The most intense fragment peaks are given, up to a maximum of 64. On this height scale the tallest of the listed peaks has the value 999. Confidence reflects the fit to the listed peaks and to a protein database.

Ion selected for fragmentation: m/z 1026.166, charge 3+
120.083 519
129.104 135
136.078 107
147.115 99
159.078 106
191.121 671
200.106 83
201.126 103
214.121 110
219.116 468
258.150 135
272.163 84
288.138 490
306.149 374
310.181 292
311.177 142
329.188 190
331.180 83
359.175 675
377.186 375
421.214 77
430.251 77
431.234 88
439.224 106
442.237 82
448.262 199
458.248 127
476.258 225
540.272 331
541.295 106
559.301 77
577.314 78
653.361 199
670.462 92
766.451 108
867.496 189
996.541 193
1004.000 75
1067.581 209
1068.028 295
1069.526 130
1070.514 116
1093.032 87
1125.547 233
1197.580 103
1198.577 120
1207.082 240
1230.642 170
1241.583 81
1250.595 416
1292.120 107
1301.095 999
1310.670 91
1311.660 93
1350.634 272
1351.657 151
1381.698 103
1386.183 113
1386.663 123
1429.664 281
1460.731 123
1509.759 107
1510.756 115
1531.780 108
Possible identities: {"AFSAVTSYDGAMTDKATEYAETLLTEYK": 0.99}
PTMs: none
Formula: C136H206N30O49S
Matched intensity: 72%
Backbone bonds with an ion: 21 of 27
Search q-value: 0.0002
Protein match: Universal stress protein (BTBSAS_10282, A0A1D2JZV5)
Location: 46-73
Taxon: Brochothrix thermosphacta
Residues whose order the peaks leave open: A1-F2, G10-A11, M12-K15, T17-E18
Peaks accounted for: 120.08 [imm. F] | 129.10 [y1-H2O] | 136.08 [imm. Y] | 147.12 [y1] | 159.08 [int SA] | 191.12 [a2] | 201.13 [int VT] | 219.12 [b2] | 258.15 [int SAV] | 272.16 [int AVT] | 288.14 [b3-H2O] | 306.15 [b3] | 310.18 [y2] | 359.18 [b4-H2O] | 377.19 [b4] | 421.21 [y3-H2O] | 439.22 [y3] | 448.26 [a5] | 458.25 [b5-H2O] | 476.26 [b5] | 540.27 [y4] | 559.30 [b6-H2O] | 577.31 [b6] | 653.36 [y5] | 766.45 [y6] | 867.50 [y7] | 996.54 [y8] | 1004.00 [y17++] | 1067.58 [y9] | 1068.03 [y19++] | 1125.55 [y20++] | 1198.58 [y21-NH3++] | 1207.08 [y21++] | 1230.64 [y10] | 1241.58 [y22-H2O++] | 1250.60 [y22++] | 1292.12 [y23-H2O++] | 1350.63 [y24++] | 1386.18 [y25++] | 1460.73 [y12] | 1531.78 [y13]

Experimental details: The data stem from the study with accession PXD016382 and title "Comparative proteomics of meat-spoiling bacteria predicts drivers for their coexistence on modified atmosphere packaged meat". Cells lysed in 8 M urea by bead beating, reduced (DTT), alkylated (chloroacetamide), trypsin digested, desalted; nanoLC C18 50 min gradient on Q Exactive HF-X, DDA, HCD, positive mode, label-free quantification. Sample details: material: bacterial cells; medium: meat simulation medium; time: exponential growth phase. Digestion protease: trypsin. Setup: Q Exactive HF-X, HCD.